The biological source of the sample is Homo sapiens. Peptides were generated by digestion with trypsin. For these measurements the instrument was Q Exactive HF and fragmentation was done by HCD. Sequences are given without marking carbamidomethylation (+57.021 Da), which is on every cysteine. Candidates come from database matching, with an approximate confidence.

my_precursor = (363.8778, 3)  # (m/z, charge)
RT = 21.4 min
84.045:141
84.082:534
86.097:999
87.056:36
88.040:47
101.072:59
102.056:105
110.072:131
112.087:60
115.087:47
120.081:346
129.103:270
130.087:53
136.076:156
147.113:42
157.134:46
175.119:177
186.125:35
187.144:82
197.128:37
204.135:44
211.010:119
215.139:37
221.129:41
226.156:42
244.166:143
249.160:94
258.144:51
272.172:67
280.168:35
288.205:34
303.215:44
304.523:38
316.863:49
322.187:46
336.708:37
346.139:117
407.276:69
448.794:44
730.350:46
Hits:
* (ac)-SM(ox)LRLQKR	90%
Formula: C45H84N16O13S
Protein match: Large ribosomal subunit protein eL19 (RPL19, P84098)
Residues: 2-9
Species: Homo sapiens
Neutral mass: 1088.612 Da
Marked peaks: immonium Q-17 (84.045) | immonium K-17 (84.082) | immonium L/I (86.097) | immonium Q (101.072) | a1 (102.056) | immonium R-17 (112.087) | y1 (175.119) | y2 (303.215) | y6^2 (407.276)